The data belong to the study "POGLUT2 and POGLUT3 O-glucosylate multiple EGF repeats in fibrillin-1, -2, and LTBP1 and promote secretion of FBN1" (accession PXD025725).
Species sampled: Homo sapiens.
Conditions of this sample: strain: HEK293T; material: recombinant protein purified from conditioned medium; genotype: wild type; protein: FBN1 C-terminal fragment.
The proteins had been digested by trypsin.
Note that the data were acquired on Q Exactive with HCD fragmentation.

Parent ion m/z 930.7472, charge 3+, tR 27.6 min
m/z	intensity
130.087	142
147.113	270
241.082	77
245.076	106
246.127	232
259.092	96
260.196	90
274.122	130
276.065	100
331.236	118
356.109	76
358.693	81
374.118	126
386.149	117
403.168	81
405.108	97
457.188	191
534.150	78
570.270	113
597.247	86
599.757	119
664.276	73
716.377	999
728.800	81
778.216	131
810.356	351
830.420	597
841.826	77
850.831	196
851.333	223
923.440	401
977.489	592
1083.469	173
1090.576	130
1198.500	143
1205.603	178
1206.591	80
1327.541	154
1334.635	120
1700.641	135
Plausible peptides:
- C(cam)LEGHGGVLC(cam)DEEEDLFNPC(cam)QAIK (almost certain)
Elemental formula: C116H180N32O42S3 | Matched intensity: 97% | Cleavages seen: 17 of 23 | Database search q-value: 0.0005 | Source protein: Slit homolog 2 protein (SLIT2, O94813) | Measured neutral mass: 2789.220 Da | Stretches of unproven order: C1-L2, G4-H5, G6-V8, P19-Q21
Explained peaks: 130.087 (y1-NH3); 147.113 (y1); 241.082 (int. EE-H2O); 245.076 (int. DE); 246.127 (a2); 259.092 (int. EE); 260.196 (y2); 274.122 (b2); 276.065 (int. C(cam)D); 331.236 (y3); 356.109 (int. DEE-H2O); 358.693 (y6++); 374.118 (int. DEE); 386.149 (int. PC(cam)Q); 403.168 (b3); 405.108 (int. C(cam)DE); 457.188 (int. PC(cam)QA); 534.150 (int. C(cam)DEE); 570.270 (int. PC(cam)QAI); 597.247 (b5); 599.757 (b11++); 664.276 (b12++); 716.377 (y6); 728.800 (b13++); 810.356 (b8); 830.420 (y7); 841.826 (b15-H2O++); 850.831 (b15++); 851.333 (b15++ 13C); 923.440 (b9); 977.489 (y8); 1083.469 (b10); 1090.576 (y9); 1198.500 (b11); 1205.603 (y10); 1327.541 (b12); 1334.635 (y11); 1700.641 (b15)